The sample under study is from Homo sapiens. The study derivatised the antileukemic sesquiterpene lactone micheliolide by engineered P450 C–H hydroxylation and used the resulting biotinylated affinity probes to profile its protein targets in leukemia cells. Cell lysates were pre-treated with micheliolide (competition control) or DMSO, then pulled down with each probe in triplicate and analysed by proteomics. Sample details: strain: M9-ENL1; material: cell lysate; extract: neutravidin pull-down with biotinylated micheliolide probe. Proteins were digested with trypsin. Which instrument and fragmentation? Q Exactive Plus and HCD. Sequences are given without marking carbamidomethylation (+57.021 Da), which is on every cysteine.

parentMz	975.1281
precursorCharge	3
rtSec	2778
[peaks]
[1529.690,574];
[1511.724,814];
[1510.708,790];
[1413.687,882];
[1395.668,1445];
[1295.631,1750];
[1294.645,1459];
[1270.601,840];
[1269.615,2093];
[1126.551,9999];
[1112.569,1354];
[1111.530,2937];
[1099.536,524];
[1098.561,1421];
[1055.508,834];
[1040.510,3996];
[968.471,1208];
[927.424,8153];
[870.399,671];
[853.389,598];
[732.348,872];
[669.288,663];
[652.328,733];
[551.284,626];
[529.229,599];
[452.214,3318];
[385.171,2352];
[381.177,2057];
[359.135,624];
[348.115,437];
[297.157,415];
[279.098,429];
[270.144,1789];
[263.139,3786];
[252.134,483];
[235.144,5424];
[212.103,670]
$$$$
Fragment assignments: 870.399 is y6; 927.424 is y7; 1040.510 is y8; 1111.530 is y9; 1269.615 is y11; 263.139 is b2; 968.471 is b8; 1055.508 is b9; 1126.551 is b10; 1294.645 is b12; 1395.668 is b13; 1510.708 is b14; 235.144 is a2; 1098.561 is a10; 252.134 is PAT-H2O internal; 270.144 is PAT internal; 279.098 is YD internal; 385.171 is PATD internal; 1511.724 is b14 13C
Best match: YVLTGRYDSAPATDGSGTALGWT[+79.9663]VAWK
Estimated confidence: 0.80
Close rivals: other (0.20)
Observed mass: 2922.362 Da